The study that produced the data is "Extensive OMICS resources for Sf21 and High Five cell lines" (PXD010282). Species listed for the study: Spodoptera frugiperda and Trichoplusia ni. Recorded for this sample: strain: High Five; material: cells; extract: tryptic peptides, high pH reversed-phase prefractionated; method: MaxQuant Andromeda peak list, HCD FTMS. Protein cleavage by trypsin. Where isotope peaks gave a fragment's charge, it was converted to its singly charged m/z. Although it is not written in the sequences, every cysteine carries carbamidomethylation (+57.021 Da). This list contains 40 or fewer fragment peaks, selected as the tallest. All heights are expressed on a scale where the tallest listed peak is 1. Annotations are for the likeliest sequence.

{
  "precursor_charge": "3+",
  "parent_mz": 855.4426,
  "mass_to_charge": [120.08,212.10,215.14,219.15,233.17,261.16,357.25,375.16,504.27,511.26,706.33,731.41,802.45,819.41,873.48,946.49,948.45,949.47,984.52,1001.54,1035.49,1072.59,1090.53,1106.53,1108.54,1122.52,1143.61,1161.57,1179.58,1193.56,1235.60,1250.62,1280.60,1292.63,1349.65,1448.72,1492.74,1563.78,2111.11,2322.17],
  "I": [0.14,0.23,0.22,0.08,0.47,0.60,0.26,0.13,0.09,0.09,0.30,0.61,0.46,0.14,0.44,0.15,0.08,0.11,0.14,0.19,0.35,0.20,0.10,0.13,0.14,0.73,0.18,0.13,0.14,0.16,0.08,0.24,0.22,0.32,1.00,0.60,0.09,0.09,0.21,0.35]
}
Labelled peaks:
215.14 a2
357.25 y3
375.16 internal PYN
731.41 y6
802.45 y7
873.48 y8
984.52 y9-NH3
1001.54 y9
1072.59 y10
1143.61 y11
1492.74 b14
1563.78 b15
2111.11 y20
2322.17 y22
Match: ELPNPLREGEQSAAAQAAPYNPLK
P(correct): 90%
PTMs: none; Molecular formula: C112H178N32O37; Cleavages seen: 9 of 23; Protein match: Nuclear cap-binding protein subunit 1 (LOC113503615, A0A7E5WMW3); Position in protein: 525-548; Precursor neutral mass: 2563.306 Da; Residues the ladder does not order: E1-L2, P3-N4, P5-A13, P19-N21, P22-K24